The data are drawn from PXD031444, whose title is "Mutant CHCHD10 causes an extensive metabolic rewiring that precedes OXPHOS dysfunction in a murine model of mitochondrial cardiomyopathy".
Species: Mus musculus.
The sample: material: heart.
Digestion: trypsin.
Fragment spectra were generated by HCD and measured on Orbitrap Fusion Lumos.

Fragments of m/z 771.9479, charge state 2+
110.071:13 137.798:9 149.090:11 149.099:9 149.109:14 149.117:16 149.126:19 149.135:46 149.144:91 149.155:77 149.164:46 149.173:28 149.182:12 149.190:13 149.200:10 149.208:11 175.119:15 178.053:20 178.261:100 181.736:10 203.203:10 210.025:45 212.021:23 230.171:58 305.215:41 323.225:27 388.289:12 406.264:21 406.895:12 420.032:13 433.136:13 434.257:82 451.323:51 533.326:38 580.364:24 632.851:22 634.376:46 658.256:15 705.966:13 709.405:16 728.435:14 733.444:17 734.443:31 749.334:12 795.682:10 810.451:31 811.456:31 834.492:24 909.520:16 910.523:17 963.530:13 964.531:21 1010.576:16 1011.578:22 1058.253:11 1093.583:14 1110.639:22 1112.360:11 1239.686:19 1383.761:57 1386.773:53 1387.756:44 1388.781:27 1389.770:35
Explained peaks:
cleaved tag 305.215
a_1 406.264
b_1 434.257
y_1 451.323
b_2 533.326
y_2 580.364
b_3 634.376
y_3 709.405
b_4 733.444
y_4 810.451
y_4 iso1 811.456
b_5 834.492
y_5 909.520
y_5 iso1 910.523
b_6 963.530
y_6 1010.576
Possible sequences:
- [+304.2071]-EVTVTEEK[+304.2071] - very high, 99%
Mods: a TMTpro tag on the N-terminus and a TMTpro tag on K8; Molecular formula: C55[13C]14H117N11[15N]4O23; Mass error: +0.9 ppm; Order taken from the database: none